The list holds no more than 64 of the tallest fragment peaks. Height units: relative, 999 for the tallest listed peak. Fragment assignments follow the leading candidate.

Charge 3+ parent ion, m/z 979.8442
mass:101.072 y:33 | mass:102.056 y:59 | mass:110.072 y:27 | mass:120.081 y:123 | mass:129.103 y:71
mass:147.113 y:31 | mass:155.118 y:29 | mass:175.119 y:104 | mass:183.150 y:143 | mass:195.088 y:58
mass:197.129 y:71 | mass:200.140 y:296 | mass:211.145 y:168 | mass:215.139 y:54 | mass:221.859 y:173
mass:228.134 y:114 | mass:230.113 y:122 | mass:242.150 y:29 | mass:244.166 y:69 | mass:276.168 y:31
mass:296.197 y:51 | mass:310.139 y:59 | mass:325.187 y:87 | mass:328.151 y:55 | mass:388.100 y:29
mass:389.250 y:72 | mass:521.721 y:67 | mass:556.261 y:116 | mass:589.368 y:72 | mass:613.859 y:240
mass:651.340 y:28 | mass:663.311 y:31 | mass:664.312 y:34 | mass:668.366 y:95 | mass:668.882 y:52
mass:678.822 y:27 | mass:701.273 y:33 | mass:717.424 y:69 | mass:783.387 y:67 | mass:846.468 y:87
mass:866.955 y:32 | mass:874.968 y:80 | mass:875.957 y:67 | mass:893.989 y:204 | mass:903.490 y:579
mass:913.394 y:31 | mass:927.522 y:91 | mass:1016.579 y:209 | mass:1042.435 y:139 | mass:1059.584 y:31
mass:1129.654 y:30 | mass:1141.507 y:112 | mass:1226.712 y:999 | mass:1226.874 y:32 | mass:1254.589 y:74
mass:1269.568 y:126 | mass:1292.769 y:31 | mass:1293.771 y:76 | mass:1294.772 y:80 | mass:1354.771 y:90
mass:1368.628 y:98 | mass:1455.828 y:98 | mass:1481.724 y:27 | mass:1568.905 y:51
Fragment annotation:
175.119	y1+ +R
276.168	y2+ +T
389.250	y3+ +L
589.368	y5+ +SL
717.424	y6+ +Q
846.468	y7+ +E
903.490	y8+ +G
1016.579	y9+ +L
1129.654	y10+ +L
1226.712	y11+ +P
613.859	y11++
1354.771	y12+ +Q
1455.828	y13+ +T
1568.905	y14+ +L
228.134	b2+ +NL
325.187	b3+ +P
668.366	b6+ +TEL
783.387	b7+ +D
1269.568	b12+
1368.628	b13+ +V
1481.724	b14+ +L
668.882	y12-H2O++
651.340	b6-NH3+
200.140	a2+
183.150	int(LP-CO)
197.129	int(LT-H2O)
211.145	int(LP)
215.139	int(LT)
230.113	int(TQ)
310.139	int(PTE-H2O)
328.151	int(PTE)
556.261	int(PTELD)
101.072	imm(Q)
102.056	imm(E)
Interpretation: NLPTELDGGDQEVLTQPLLGEQSLLTR at M+1
Posterior probability: 0.90
Chemical formula: C126H210N34O46 | Theoretical neutral mass: 2935.5138 Da | Bond coverage: 18 of 26 | From protein: Diacylglycerol lipase-beta (DAGLB, Q8NCG7) | Species: Homo sapiens | Measured neutral mass: 2936.511 Da (M+1 peak)

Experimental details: organism=Homo sapiens. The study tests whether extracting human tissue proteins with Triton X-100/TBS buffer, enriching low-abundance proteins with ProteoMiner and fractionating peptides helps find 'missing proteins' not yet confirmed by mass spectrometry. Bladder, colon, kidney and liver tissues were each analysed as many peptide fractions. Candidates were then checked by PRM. The sample: material: kidney tissue; method: LC-MS/MS, Q Exactive HF. Fragmented using HCD.